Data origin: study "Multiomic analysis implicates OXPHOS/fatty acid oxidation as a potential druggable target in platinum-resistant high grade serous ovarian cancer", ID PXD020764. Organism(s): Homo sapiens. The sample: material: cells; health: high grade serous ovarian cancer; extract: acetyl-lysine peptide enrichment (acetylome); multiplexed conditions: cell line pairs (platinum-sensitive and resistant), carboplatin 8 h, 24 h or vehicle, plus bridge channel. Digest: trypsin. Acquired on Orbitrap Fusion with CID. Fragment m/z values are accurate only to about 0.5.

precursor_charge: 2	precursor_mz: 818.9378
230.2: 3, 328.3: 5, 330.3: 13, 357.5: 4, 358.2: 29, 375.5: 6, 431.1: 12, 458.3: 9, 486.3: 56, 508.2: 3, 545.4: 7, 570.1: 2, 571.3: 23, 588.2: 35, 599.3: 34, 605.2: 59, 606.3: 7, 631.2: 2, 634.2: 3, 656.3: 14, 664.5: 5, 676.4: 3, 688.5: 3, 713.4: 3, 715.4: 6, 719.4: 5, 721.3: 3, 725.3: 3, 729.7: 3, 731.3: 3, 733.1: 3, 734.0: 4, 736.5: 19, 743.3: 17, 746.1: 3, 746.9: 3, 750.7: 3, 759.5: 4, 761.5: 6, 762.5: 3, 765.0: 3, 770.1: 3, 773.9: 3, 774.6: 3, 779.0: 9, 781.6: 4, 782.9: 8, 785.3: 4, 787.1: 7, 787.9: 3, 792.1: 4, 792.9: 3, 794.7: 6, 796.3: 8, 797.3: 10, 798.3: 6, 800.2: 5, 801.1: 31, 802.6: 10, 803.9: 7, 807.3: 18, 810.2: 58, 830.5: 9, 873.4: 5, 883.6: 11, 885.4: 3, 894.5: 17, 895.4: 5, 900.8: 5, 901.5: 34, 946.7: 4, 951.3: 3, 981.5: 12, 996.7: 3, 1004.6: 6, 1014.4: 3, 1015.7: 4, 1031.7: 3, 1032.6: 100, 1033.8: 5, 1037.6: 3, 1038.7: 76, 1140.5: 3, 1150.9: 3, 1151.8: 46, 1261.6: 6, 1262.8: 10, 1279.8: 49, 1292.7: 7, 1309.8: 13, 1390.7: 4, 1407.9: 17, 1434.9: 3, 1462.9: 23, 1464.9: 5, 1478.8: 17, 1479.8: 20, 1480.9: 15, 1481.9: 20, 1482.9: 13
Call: (+229.16)-QQIGSSAMPYK(+42.01)R - 99%
Calculated mass: 1635.8606 Da | Precursor mass error: +0.3 ppm | Share of listed intensity explained: 67% | Bonds covered: 11 of 11 | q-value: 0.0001 | Precursor neutral mass: 1635.861 Da
Annotated peaks: 508.2: y3, 605.2: y4, 736.5: y5, 807.3: y6, 894.5: y7, 981.5: y8, 1038.7: y9, 1151.8: y10, 1279.8: y11, 358.2: b1, 486.3: b2, 599.3: b3, 656.3: b4, 743.3: b5, 830.5: b6, 901.5: b7, 1032.6: b8, 1292.7: b10, 1462.9: b11, 328.3: y2-NH3, 588.2: y4-NH3, 719.4: y5-NH3, 1261.6: y11-H2O, 725.3: b5-H2O, 883.6: b7-H2O, 1014.4: b8-H2O, 1015.7: b8-NH3, 330.3: a1, 458.3: a2, 571.3: a3, 715.4: a5, 1004.6: a8, 810.2: precursor-H2O²⁺, 606.3: y4+i, 895.4: y7+i